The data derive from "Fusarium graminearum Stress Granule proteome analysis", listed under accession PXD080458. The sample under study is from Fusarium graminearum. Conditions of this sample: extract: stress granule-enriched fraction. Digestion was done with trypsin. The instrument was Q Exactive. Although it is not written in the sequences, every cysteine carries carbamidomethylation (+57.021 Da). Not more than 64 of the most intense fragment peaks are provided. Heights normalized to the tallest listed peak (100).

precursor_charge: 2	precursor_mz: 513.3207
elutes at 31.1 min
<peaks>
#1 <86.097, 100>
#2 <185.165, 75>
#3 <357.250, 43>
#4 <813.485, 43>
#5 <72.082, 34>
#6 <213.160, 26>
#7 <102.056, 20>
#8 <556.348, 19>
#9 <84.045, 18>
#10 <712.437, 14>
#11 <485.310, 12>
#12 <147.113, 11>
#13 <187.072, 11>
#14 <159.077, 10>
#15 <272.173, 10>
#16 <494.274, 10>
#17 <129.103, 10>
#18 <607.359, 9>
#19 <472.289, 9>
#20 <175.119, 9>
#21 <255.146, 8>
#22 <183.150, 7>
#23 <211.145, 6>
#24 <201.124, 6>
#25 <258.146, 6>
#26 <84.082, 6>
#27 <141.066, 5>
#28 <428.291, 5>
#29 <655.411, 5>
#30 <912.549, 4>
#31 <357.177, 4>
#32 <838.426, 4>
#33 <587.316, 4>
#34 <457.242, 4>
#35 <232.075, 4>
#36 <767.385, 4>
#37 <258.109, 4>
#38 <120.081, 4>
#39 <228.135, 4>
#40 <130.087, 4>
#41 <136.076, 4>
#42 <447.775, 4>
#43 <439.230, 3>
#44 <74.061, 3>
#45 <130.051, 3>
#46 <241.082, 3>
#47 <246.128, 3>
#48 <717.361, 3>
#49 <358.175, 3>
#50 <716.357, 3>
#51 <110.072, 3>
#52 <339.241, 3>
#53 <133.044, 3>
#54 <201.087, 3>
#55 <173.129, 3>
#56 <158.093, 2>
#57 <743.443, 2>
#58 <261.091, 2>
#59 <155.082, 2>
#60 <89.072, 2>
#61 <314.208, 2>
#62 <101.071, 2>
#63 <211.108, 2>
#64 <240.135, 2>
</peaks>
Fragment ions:
- y1 +K, 147.11
- y3 +PI, 357.25
- y4 +A, 428.29
- y5 +G, 485.31
- y6 +A, 556.35
- y7 +V, 655.41
- y8 +G, 712.44
- y9 +T, 813.49
- y10 +V, 912.55
- b2 +IV, 213.16
- b3 +T, 314.21
- y1-18, 129.10
- y1-17, 130.09
- y3-18, 339.24
- y10-18(2+), 447.78
- a2, 185.17
- int TG-18, 141.07
- int TG, 159.08
- int VT-28, 173.13
- int PI-28, 183.15
- int VT, 201.12
- int PI, 211.15
- int GVA, 228.14
- int VTG-18, 240.14
- int VTG, 258.15
- Imm-V, 72.08
- Imm-T, 74.06
- Imm-K-17, 84.08
- Imm-L/I, 86.10
Interpretation: IVTGVAGAPIK
Confidence: 99%
Mods: none
Chemical formula: C47H84N12O13
Calculated mass: 1024.6281 Da
Explained intensity: 72%
Source protein: Transmembrane protein (FUG_LOCUS477344, A0A2H3FLE2)
Measured neutral mass: 1024.627 Da
Order not fixed by the main ion series: P9-I10
Likely interfering peptide: GEACITFAR, 2+, precursor 512.75. Ions: y1 175.12, b2 187.07, b3 258.11, y4 494.27, y5 607.36, y6 767.39, y7 838.43